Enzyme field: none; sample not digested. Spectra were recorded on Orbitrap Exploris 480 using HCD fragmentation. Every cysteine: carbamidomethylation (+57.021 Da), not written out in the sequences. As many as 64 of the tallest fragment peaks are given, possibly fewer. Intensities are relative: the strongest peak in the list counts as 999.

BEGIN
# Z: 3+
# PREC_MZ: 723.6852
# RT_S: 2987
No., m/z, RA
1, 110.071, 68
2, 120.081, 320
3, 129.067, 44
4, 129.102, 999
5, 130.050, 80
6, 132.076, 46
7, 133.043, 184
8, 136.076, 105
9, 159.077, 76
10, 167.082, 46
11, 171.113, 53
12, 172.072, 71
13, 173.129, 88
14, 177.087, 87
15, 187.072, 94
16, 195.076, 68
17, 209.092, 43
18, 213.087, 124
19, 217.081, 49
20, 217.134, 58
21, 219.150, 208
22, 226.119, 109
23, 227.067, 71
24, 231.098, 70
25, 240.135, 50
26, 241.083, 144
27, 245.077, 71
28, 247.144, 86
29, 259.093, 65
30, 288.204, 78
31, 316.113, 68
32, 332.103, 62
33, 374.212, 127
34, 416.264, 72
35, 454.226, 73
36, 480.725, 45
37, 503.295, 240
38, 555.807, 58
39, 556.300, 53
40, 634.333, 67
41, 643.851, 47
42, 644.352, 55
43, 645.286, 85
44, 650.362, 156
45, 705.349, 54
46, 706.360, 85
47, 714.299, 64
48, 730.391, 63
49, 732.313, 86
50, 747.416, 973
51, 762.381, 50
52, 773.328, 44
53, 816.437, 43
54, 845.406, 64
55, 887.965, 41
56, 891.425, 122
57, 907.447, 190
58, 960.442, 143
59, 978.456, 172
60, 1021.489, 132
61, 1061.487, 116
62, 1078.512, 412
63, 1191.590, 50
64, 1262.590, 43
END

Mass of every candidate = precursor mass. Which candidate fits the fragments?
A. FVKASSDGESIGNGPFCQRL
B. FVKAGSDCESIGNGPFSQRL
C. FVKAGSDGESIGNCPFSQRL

(C)
A count of matched b and y ions gives 3 for A, 8 for B and 15 for C.

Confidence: 99%
Marked peaks:
m/z 120.081: imm(F)
m/z 129.067: int. AG
m/z 133.043: imm(C(cam))
m/z 159.077: int. GE-CO
m/z 171.113: int. IG
m/z 172.072: int. GN
m/z 187.072: int. GE
m/z 217.081: int. ES
m/z 219.150: a2
m/z 247.144: b2
m/z 288.204: y2
m/z 332.103: int. GNC
m/z 374.212: y6++
m/z 416.264: y3
m/z 454.226: y7++
m/z 480.725: b10-H2O++
m/z 503.295: b5
m/z 650.362: y5
m/z 730.391: y6-NH3
m/z 747.416: y6
m/z 762.381: b8
m/z 891.425: b9
m/z 907.447: y7
m/z 960.442: b10-H2O
m/z 978.456: b10
m/z 1021.489: y8
m/z 1061.487: y9-NH3
m/z 1078.512: y9
m/z 1191.590: y10